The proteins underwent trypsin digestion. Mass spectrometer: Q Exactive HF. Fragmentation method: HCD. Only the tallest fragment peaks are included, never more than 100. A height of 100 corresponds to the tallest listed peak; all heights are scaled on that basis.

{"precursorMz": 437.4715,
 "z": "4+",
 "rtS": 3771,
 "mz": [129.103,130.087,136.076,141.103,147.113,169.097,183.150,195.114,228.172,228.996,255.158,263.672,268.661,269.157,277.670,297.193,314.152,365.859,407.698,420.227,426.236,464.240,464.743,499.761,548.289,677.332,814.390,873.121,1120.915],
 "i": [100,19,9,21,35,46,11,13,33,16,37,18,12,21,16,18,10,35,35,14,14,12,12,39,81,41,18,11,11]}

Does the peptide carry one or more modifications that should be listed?
Yes, as follows: phosphorylation on S3 and carbamidomethylation on C12.

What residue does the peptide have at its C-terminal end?
The residue is lysine (K).

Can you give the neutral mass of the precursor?
1745.857 Da. Working: subtract the proton mass 1.00728 from the m/z, then multiply by 4.

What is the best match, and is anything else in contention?
KVS(ph)KEPAIHEQC(cam)LK (0.99)

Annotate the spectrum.
129.10	y1-H2O
130.09	y1-NH3
141.10	internal-PA-CO
147.11	y1
169.10	internal-PA
228.17	b2
277.67	b5-H3PO4 2+
297.19	b3-H3PO4
365.86	y9 3+
407.70	y6 2+
420.23	y3
426.24	internal-KEPA
464.24	y7 2+
464.74	y7 2+ M+1
499.76	y8 2+
548.29	y4
677.33	y5
814.39	y6